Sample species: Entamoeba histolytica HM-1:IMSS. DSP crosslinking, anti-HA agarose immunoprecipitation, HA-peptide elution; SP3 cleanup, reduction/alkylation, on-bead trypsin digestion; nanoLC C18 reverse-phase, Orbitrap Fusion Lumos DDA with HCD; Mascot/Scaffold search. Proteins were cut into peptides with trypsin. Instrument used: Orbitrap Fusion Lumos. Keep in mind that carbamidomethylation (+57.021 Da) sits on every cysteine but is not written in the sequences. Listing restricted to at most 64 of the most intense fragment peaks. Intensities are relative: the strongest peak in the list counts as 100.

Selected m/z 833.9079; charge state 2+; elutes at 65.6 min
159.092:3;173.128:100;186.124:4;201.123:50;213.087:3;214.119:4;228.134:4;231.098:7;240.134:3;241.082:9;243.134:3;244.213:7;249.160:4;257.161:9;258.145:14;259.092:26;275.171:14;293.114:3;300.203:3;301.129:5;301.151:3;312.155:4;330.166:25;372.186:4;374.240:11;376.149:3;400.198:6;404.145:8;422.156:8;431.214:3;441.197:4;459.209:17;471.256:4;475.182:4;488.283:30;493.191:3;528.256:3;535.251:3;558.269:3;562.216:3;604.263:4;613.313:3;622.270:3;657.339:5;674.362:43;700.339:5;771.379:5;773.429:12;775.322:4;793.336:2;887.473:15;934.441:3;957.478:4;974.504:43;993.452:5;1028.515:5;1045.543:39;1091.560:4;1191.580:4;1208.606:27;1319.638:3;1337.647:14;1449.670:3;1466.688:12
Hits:
1. SIEEYASNVWNVQK, almost certain
Mods: none; Mass error: +0.8 ppm; Explained intensity: 91%; Cleavages seen: 11 of 13; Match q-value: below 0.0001; Order taken from the database: S1-I2, Q13-K14
Assigned peaks:
W immonium 159.092
a2 173.128
int NV-CO 186.124
b2 201.123
int NV 214.119
int VQ 228.134
int EE-CO 231.098
int EE-H2O 241.082
int IE 243.134
y2-H2O 257.161
y2-NH3 258.145
int EE 259.092
y2 275.171
int EY 293.114
int WN 301.129
int SNV 301.151
b3-H2O 312.155
b3 330.166
int ASNV 372.186
y3 374.240
int NVW 400.198
int EEY-H2O 404.145
int EEY 422.156
a4 431.214
b4-H2O 441.197
b4 459.209
y4-NH3 471.256
y4 488.283
int EEYA 493.191
int WNVQ 528.256
b5-H2O 604.263
b5 622.270
y5-NH3 657.339
y5 674.362
y6 773.429
y7 887.473
y8-NH3 957.478
y8 974.504
b9 993.452
y9-NH3 1028.515
y9 1045.543
y10-NH3 1191.580
y10 1208.606
y11-H2O 1319.638
y11 1337.647
y12-NH3 1449.670
y12 1466.688